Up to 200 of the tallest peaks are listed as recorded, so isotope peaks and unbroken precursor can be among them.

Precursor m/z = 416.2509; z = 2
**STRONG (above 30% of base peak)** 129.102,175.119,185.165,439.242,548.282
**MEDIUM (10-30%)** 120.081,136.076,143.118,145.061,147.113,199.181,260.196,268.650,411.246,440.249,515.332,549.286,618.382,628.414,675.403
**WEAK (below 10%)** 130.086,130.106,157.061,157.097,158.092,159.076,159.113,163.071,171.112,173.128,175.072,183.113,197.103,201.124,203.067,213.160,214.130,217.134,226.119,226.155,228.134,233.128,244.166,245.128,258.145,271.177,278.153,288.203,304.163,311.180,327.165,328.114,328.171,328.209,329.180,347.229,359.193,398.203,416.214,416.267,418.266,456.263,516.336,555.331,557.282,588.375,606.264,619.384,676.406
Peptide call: GVSGLASIK 0.99
Chemical formula: C36H66N10O12 | Theoretical neutral mass: 830.4862 Da | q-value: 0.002 | Precursor neutral mass: 830.487 Da | Cleavage: one end was not made by the enzyme | Order not fixed by the main ion series: G1-V2, G4-L5
Labelled peaks: 129.102 [a2], 130.086 [y1-NH3], 130.106 [a2 M+1], 147.113 [y1], 157.097 [b2], 201.124 [y4-NH3^2], 226.119 [b3-H2O], 258.145 [SGL internal], 260.196 [y2], 329.180 [SGLA internal], 347.229 [y3], 418.266 [y4], 588.375 [y6], 675.403 [y7], 676.406 [y7 M+1]

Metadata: The specimen is from Mus musculus. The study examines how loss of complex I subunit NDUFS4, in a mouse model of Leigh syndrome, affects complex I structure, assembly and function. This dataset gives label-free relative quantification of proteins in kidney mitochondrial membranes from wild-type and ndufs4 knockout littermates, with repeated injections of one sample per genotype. Sample details: material: kidney mitochondrial membranes; genotype: wild type; health: healthy; time: age 4-5 weeks. Protease for the digest: trypsin. Instrument used: Q Exactive HF. Fragmentation used: HCD.